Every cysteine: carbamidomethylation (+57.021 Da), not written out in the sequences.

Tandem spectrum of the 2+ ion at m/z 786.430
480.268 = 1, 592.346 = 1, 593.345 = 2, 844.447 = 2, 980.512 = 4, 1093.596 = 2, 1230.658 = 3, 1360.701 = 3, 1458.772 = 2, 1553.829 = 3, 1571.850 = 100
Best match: LVEHLHNFIFFR (fairly confident, 90%)
Modifications: none | Elemental formula: C77H110N20O16 | Calculated mass: 1570.8409 Da | Matched intensity: 91% | Bond coverage: 4 of 11 | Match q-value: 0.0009 | From protein: ATP-binding cassette sub-family D member 3 (Abcd3, P55096) | Location: 299-310 | Measured neutral mass: 1570.845 Da | Stretches of unproven order: V2-E3, H6-R12
Annotation:
1571.850 parent
980.512 y7
1230.658 y9
1458.772 y11
1093.596 y8
592.346 b5

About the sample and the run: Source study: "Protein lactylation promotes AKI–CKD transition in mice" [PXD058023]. The sample analysed here came from Mus musculus. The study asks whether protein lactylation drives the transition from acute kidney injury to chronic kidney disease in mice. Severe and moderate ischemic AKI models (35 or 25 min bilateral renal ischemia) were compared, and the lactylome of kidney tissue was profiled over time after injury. The sample: material: kidney. The protease used was trypsin. Mass spectrometer used: timsTOF Pro. Fragments with a clear isotope pattern were recalculated as singly charged ions.